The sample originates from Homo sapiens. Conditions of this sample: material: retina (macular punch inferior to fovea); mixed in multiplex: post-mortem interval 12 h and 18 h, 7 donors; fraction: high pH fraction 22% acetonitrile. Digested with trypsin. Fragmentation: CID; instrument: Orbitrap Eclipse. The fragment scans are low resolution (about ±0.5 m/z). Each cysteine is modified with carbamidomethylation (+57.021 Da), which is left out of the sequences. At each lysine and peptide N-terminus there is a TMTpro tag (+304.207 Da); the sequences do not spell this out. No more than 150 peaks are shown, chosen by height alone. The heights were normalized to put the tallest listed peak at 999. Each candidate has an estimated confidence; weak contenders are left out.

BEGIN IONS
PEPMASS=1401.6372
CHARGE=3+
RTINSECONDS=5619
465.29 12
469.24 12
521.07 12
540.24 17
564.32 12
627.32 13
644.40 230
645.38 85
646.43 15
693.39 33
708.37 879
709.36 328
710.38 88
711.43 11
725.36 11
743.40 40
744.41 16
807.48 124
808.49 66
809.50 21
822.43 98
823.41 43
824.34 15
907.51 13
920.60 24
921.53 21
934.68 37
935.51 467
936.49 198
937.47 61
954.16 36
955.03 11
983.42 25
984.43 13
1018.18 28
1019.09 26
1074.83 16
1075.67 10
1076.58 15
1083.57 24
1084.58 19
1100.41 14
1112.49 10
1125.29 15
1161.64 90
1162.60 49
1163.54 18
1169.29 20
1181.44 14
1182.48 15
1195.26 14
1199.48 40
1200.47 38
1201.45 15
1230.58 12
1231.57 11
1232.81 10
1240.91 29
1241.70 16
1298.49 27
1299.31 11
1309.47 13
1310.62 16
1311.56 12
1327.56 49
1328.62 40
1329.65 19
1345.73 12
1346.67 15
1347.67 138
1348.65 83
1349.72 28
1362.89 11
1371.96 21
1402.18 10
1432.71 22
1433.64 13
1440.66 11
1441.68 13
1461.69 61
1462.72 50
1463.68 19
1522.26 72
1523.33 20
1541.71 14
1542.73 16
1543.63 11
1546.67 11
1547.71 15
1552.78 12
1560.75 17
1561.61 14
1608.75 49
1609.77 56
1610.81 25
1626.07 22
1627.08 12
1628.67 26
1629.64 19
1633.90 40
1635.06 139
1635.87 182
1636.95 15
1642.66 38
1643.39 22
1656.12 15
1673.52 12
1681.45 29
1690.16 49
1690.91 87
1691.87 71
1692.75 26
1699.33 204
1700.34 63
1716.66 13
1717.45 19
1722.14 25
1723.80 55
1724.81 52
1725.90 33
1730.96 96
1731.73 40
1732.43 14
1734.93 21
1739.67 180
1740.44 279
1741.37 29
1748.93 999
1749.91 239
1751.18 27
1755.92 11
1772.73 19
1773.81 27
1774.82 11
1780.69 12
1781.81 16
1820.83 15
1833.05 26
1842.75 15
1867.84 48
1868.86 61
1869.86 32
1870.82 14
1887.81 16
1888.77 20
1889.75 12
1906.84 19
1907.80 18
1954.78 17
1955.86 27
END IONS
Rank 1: CVEELPEWNFDGSSTLQSEGSNSDM[Oxidation]YLVPAAM[Oxidation]FR, probability 99%
Modifications: oxidation on M25 and oxidation on M32
Elemental formula: C175[13C]7H273N43[15N]2O63S3
Intensity explained: 45%
Bonds covered: 17 of 33
From protein: Glutamine synthetase (GLUL, P15104)
Taxon: Homo sapiens
Precursor neutral mass: 4201.890 Da
What each peak is:
m/z 693.39: b3
m/z 708.37: y6
m/z 709.36: y6 M+1
m/z 807.48: y7
m/z 808.49: y7 M+1
m/z 822.43: b4
m/z 823.41: b4 M+1
m/z 920.60: y8
m/z 935.51: b5
m/z 936.49: b5 M+1
m/z 954.16: y17²⁺
m/z 1018.18: y18²⁺
m/z 1083.57: y9
m/z 1084.58: y9 M+1
m/z 1161.64: b7
m/z 1162.60: b7 M+1
m/z 1327.56: y11-H2O
m/z 1347.67: b8
m/z 1348.65: b8 M+1
m/z 1432.71: y12
m/z 1433.64: y12 M+1
m/z 1461.69: b9
m/z 1462.72: b9 M+1
m/z 1608.75: b10
m/z 1609.77: b10 M+1
m/z 1635.06: y29²⁺
m/z 1690.91: y15
m/z 1691.87: y15 M+1
m/z 1723.80: b11
m/z 1724.81: b11 M+1
m/z 1739.67: b28-H2O²⁺ or b28-NH3²⁺
m/z 1867.84: b13
m/z 1868.86: b13 M+1